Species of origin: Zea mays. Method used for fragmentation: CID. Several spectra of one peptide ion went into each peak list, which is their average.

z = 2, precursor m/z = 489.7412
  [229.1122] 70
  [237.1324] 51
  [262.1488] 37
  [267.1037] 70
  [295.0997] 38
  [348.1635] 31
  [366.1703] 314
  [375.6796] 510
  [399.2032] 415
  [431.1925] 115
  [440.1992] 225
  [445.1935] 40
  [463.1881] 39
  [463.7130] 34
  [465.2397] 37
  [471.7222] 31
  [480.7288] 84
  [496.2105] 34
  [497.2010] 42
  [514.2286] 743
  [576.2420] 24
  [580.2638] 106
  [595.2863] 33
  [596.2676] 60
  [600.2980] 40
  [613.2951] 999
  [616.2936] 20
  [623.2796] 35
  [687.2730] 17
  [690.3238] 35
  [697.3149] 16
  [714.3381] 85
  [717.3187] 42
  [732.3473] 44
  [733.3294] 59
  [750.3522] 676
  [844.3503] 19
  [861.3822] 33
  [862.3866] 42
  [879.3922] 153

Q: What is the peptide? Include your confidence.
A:
1. VEHVDHSR: 0.99

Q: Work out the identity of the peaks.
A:
ion	m/z
b2	229.1122
internal-HV	237.1324
y2	262.1488
internal-EH	267.1037
b3-H2O	348.1635
b3	366.1703
y6 2+	375.6796
y3	399.2032
y7-H2O 2+	431.1925
y7 2+	440.1992
b4	465.2397
p-H2O 2+	480.7288
y4-H2O	496.2105
y4-NH3	497.2010
y4	514.2286
b5	580.2638
y5-H2O	595.2863
y5-NH3	596.2676
y5	613.2951
b6	717.3187
y6-H2O	732.3473
y6-NH3	733.3294
y6	750.3522
y7-H2O	861.3822
y7	879.3922

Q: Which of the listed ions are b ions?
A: b2, b3, b4, b5 and b6.

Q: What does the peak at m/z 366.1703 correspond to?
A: m/z 366.1703 is identified as b3, representing the first 3 residues (VEH), charge 1+.

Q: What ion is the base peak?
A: m/z: 613.2951 | Ion: y5 | Description: the last 5 residues (VDHSR), charge 1+